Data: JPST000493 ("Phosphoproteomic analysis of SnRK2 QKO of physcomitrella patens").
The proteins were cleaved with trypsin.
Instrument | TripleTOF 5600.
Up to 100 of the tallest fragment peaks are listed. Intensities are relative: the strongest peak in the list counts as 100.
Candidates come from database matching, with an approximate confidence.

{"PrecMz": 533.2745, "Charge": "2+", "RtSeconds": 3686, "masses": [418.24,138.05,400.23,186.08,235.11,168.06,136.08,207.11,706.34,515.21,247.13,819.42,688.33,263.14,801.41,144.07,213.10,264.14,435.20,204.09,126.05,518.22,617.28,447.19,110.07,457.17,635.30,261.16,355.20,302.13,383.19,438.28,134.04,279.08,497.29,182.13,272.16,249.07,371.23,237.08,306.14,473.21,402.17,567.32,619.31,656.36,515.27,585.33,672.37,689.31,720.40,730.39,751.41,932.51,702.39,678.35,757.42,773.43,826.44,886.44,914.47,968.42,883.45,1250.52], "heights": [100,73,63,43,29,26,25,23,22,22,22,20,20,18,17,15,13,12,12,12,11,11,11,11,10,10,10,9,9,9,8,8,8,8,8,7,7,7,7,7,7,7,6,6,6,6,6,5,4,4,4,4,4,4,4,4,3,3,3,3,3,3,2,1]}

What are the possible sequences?
AYAETVALLD
Estimated confidence: almost certain
Other candidates: n/a

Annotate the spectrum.
* 134.04 = y1
* 136.08 = imm(Y)
* 207.11 = a2
* 235.11 = b2
* 247.13 = y2
* 302.13 = int. AET
* 306.14 = b3
* 518.22 = b5-H2O
* 617.28 = b6-H2O
* 635.30 = b6
* 678.35 = a7
* 688.33 = b7-H2O
* 706.34 = b7
* 801.41 = b8-H2O
* 819.42 = b8
* 932.51 = b9

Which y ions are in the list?
y1 and y2.